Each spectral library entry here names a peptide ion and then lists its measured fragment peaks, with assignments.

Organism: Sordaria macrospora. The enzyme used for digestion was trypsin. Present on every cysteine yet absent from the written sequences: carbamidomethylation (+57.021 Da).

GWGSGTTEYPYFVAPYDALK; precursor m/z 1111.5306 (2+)
[159.091:3] [immonium W],
[198.531:3],
[216.114:3] [a2],
[233.128:3] [int(YP-CO)],
[244.108:11] [b2],
[261.124:5] [int(YP)],
[285.119:3],
[331.233:6] [y3],
[376.149:11] [int(PYD)],
[408.192:3] [int(PYF)],
[446.263:3] [y4],
[447.188:12] [int(APYD)],
[518.229:3],
[528.219:7] [b6-H2O],
[546.234:3] [b6],
[560.272:9] [int(PYDAL)],
[578.293:8] [int(PYFVA)],
[660.267:4],
[678.266:5],
[706.376:88] [y6],
[740.295:3],
[758.309:6] [b8-H2O],
[773.359:3],
[777.419:49] [y7],
[876.489:12] [y8],
[877.477:8],
[903.362:11],
[921.369:9] [b9-H2O],
[940.384:3],
[1023.546:16] [y9],
[1186.592:5] [y10],
[1283.665:100] [y11],
[1446.733:34] [y12],
[1575.756:4] [y13],
[1576.744:9],
[1676.795:3] [y14],
[1677.808:18],
[1702.849:3],
[1834.865:4] [y16],
[2208.104:3]
ID confidence: confident